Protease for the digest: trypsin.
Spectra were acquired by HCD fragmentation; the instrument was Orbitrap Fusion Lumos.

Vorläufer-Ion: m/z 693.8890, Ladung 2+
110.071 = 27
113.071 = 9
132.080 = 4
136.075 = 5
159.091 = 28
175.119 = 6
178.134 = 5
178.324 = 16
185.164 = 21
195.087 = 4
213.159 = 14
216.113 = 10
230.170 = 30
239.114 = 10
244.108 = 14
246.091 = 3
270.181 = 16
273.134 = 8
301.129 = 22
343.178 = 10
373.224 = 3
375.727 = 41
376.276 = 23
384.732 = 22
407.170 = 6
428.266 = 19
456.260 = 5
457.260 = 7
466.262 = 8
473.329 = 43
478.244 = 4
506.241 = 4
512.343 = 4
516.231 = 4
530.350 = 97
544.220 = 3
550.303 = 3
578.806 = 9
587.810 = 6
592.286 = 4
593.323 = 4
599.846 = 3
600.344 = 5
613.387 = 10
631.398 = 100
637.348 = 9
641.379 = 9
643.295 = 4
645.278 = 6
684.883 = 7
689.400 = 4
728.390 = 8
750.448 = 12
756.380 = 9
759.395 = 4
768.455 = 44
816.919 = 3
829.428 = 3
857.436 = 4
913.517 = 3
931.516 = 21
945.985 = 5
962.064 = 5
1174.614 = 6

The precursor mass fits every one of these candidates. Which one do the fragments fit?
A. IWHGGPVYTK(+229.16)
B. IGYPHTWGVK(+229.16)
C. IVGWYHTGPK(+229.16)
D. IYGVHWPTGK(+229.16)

It is C, IVGWYHTGPK(+229.16). Match counts for b and y ions: 2 for A, 2 for B, 16 for C and 4 for D.

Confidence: 0.99
Peak annotations:
| m/z | ion |
|---|---|
| 110.07 | immonium H |
| 136.08 | immonium Y |
| 159.09 | immonium W |
| 185.16 | a2 |
| 213.16 | b2 |
| 216.11 | internal-GW-CO |
| 230.17 | tag ion |
| 239.11 | internal-HT |
| 244.11 | internal-GW |
| 270.18 | b3 |
| 273.13 | internal-YH-CO |
| 301.13 | internal-YH |
| 343.18 | internal-VGW |
| 375.73 | y5-H2O^2+ |
| 376.28 | y1 |
| 384.73 | y5^2+ |
| 407.17 | internal-GWY |
| 428.27 | a4 |
| 456.26 | b4 |
| 457.26 | y6-H2O^2+ |
| 466.26 | y6^2+ |
| 473.33 | y2 |
| 506.24 | internal-VGWY |
| 530.35 | y3 |
| 550.30 | y7-H2O^2+ |
| 578.81 | y8-H2O^2+ |
| 587.81 | y8^2+ |
| 613.39 | y4-H2O |
| 631.40 | y4 |
| 637.35 | y9^2+ |
| 684.88 | prec-H2O^2+ |
| 728.39 | a6 |
| 750.45 | y5-H2O |
| 756.38 | b6 |
| 768.46 | y5 |
| 857.44 | b7 |
| 913.52 | y6-H2O |
| 931.52 | y6 |
| 1174.61 | y8 |